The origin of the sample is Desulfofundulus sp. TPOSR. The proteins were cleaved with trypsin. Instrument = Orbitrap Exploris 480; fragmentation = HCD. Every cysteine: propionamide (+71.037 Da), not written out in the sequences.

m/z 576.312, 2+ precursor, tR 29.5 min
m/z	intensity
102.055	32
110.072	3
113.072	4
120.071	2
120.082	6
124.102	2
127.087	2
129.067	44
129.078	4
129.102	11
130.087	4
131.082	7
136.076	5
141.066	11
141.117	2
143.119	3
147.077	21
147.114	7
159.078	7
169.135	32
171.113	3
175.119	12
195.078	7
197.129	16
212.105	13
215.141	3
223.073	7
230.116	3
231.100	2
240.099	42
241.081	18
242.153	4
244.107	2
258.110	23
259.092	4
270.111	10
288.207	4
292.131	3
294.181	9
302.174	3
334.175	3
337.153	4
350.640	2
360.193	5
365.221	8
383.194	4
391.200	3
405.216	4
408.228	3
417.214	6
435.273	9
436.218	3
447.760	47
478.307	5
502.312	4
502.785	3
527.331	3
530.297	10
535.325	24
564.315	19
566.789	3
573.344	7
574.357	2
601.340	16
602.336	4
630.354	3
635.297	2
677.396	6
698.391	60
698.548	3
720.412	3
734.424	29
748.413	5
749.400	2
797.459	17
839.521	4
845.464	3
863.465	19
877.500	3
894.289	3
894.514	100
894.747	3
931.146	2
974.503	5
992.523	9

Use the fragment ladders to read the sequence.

The uncharged mass of the precursor at m/z 576.312 (2+) is 1150.609 Da.

Take water plus a proton (19.018) as the start and read the y series from the C-terminus:
y1 147.114: +128.096 = K
y2 294.181: +147.067 = F
y3 365.221: +71.040 = A
y4 478.307: +113.086 = L/I
y5 535.325: +57.018 = G
y6 698.391: +163.066 = Y
y7 797.459: +99.068 = V
y8 894.514: +97.055 = P
Delta (MH+ - last y): 257.10 = perhaps A + W, or E + Q (order unknown)

That gives (257.10 Da)PVYGLAFK; these steps do not settle the rest. I and L are not distinguished.

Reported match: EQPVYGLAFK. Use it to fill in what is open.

257.10 = EQ (calculated 257.101)
The peptide's calculated mass is 1150.602 Da.

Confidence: 99%
Interpreted peaks: 894.51 = y8, 698.39 = y6, 447.76 = y8 2+, 240.10 = b2-H2O, 169.14 = int. PV-CO, 102.06 = a1, 535.33 = y5, 258.11 = b2, 241.08 = b2-NH3, 797.46 = y7, 197.13 = int. PV, 601.34 = int. PVYGLA, 129.10 = y1-H2O, 530.30 = int. PVYGL, 294.18 = y2, 365.22 = y3, 147.11 = y1, 120.08 = immonium F, 417.21 = int. PVYG, 478.31 = y4, 360.19 = int. PVY, 136.08 = immonium Y, 405.22 = int. YGLA, 130.09 = y1-NH3, 242.15 = int. GLA, 337.15 = b3-H2O, 230.12 = a2, 436.22 = b4-H2O, 334.18 = int. YGL, 171.11 = int. GL, 143.12 = int. GL-CO